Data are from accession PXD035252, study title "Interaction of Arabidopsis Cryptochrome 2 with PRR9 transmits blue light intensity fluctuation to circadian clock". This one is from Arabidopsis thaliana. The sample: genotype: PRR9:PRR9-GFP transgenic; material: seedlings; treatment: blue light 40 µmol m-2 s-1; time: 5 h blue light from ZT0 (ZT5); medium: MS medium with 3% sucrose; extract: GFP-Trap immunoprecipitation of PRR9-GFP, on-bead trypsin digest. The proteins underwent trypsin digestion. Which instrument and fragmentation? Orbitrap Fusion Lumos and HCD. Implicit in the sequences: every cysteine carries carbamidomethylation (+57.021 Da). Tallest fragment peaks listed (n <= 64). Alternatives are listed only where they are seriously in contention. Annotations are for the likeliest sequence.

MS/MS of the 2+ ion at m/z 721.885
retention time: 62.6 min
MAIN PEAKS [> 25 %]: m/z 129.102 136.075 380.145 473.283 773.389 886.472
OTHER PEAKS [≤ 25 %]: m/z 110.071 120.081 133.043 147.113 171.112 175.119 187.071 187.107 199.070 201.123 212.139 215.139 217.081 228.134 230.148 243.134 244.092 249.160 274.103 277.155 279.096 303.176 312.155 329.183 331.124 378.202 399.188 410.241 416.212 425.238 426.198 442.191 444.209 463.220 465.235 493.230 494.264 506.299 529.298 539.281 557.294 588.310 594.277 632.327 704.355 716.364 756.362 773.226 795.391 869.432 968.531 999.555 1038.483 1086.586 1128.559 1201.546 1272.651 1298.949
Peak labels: 175.119: y1; 303.176: y2; 473.283: y4; 588.310: y5; 716.364: y6; 773.389: y7; 886.472: y8; 999.555: y9; 1086.586: y10; 1272.651: y12; 171.112: b2; 228.134: b3; 444.209: b5; 557.294: b6; 756.362: y7-NH3; 426.198: b5-H2O; 539.281: b6-H2O; 416.212: a5; 529.298: a6; 187.071: internal GE; 199.070: internal ES-H2O; 201.123: internal SL; 217.081: internal ES; 244.092: internal QD; 274.103: internal GES; 331.124: internal GGES
ID: LGGESLIGQDGIQR
Est. probability: 0.99
PTMs: none; Molecular formula: C60H103N19O22; Bonds covered: 11 of 13; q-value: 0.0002; Precursor neutral mass: 1441.755 Da